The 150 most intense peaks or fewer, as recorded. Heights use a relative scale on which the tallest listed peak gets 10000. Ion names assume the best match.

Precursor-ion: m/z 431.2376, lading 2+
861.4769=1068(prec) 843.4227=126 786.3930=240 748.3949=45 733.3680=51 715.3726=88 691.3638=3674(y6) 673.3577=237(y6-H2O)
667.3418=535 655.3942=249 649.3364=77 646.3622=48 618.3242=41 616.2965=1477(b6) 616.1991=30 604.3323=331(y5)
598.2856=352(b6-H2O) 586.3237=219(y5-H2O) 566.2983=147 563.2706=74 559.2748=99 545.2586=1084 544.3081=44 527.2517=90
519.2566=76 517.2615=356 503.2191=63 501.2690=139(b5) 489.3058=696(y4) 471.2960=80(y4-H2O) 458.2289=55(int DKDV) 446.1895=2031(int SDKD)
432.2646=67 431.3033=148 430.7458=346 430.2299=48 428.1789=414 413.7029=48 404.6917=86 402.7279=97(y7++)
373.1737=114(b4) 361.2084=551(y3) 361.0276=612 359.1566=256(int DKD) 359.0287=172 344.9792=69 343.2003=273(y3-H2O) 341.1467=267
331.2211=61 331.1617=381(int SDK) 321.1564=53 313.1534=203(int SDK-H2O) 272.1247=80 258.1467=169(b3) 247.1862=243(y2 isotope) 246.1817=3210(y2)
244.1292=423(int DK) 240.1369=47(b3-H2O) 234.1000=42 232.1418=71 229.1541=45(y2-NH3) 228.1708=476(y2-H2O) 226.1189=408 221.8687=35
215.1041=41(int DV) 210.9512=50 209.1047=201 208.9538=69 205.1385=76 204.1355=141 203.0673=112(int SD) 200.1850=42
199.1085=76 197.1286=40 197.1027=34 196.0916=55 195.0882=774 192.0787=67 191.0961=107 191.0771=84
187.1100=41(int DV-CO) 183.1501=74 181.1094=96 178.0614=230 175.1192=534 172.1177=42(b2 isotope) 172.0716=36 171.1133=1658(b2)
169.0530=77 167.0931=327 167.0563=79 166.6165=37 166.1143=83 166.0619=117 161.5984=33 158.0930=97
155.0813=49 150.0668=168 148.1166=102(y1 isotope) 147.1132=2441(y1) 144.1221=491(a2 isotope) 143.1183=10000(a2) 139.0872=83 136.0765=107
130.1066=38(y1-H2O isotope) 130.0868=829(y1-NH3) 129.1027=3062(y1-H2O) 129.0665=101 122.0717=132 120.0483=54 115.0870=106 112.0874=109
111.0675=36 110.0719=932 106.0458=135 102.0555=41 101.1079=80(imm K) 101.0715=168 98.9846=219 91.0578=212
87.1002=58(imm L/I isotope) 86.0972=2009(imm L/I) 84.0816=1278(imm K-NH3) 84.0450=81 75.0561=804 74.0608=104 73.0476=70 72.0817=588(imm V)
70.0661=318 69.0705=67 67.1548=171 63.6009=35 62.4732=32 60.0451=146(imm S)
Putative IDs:
- GISDKDVK (prob. 99%)
Elemental formula: C36H64N10O14
Intensity explained: 73%
Backbone bonds with an ion: 7 of 7
Organism: Streptomyces rimosus
Measured neutral mass: 860.461 Da
Stretches of unproven order: none

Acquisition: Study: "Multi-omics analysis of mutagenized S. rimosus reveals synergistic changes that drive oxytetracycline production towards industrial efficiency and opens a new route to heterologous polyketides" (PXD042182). Taxonomy: Streptomyces rimosus subsp. rimosus. Experimental condition: material: cells. Protease for the digest: trypsin. These spectra were measured on Q Exactive HF. The peak lists were processed by MaxQuant, which moves fragments of known charge to their 1+ m/z.